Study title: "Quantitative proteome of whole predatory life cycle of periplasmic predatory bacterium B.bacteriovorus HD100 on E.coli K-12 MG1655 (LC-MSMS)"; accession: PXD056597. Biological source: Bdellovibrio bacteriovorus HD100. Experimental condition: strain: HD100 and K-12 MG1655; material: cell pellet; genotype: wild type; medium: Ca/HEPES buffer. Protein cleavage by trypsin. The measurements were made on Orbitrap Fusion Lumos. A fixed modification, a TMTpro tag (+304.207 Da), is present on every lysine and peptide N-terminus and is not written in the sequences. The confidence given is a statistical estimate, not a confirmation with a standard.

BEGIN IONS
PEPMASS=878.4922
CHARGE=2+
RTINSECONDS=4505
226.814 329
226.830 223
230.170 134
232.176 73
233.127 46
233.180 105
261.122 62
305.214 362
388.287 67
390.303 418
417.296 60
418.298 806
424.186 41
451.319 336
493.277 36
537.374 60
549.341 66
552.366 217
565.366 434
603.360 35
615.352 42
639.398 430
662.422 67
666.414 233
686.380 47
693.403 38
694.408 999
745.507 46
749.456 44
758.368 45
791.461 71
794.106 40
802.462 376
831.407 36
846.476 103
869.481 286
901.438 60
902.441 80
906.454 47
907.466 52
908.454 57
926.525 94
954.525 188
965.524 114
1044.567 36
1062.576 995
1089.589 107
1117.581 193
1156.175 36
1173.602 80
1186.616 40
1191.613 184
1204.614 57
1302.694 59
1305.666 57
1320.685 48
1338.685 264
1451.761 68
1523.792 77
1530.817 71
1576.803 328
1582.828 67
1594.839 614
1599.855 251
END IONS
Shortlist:
#1 IFEPYYSTK [99%]
PTMs: only the fixed ones
Elemental formula: C72[13C]14H128N12[15N]4O22
Calculated monoisotopic mass: 1754.9740 Da
Precursor mass error: -2.4 ppm
Share of listed intensity explained: 69%
Cleavages seen: 8 of 8
Observed mass: 1754.970 Da
Annotated peaks:
451.32  y1
552.37  y2
639.40  y3
802.46  y4
965.52  y5
1062.58  y6
1191.61  y7
1338.69  y8
418.30  b1
565.37  b2
694.41  b3
791.46  b4
954.53  b5
1117.58  b6
1204.61  b7
1305.67  b8
1044.57  y6-H2O
1173.60  y7-H2O
1320.69  y8-H2O
1186.62  b7-H2O
390.30  a1
537.37  a2
666.41  a3
926.53  a5
1089.59  a6
869.48  p-H2O++
233.13  internal-PY-CO
261.12  internal-PY
424.19  internal-PYY
305.21  whole tag